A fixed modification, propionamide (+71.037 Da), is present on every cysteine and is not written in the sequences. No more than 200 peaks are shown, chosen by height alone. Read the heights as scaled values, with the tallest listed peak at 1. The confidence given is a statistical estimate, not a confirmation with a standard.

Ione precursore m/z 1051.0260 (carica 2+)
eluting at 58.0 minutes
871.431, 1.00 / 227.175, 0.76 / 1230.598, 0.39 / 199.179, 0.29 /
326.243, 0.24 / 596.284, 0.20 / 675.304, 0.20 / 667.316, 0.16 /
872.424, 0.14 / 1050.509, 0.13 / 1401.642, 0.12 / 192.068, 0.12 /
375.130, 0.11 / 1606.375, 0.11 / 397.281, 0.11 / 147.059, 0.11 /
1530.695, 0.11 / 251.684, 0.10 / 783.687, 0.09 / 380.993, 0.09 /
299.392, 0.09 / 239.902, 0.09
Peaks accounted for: y6 = 675.304, y14 = 1530.695, b2 = 227.175, b3 = 326.243, b4 = 397.281, b8 = 871.431, b11 = 1230.598, a2 = 199.179, int. ACE = 375.130, int. PVHFD = 596.284, int. PVHFDA = 667.316
Leading candidate: IIVACEGNPYVPVHFDASV
Confidence in the match: 90%
Also possible: none
Elemental formula: C96H145N23O28S | Matched intensity: 75% | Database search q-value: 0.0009 | Protein: Ribonuclease pancreatic (RNASE1, P61823) | Precursor neutral mass: 2100.037 Da | Cleavage: one end was not made by the enzyme

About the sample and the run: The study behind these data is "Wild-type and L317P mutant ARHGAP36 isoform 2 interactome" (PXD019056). Sample origin: Mus musculus. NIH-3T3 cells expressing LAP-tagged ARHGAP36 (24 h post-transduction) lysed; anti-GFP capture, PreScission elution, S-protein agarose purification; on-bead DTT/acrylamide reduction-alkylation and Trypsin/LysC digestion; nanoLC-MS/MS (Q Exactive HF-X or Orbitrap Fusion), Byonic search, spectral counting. Experimental condition: strain: NIH-3T3; material: fibroblast cells; treatment: retroviral transduction of ARHGAP36-LAP; time: 24 hours after transduction; medium: DMEM with 10% calf serum; extract: LAP tandem affinity purification (anti-GFP and S-protein beads), on-bead digest. The proteins were cleaved with trypsin.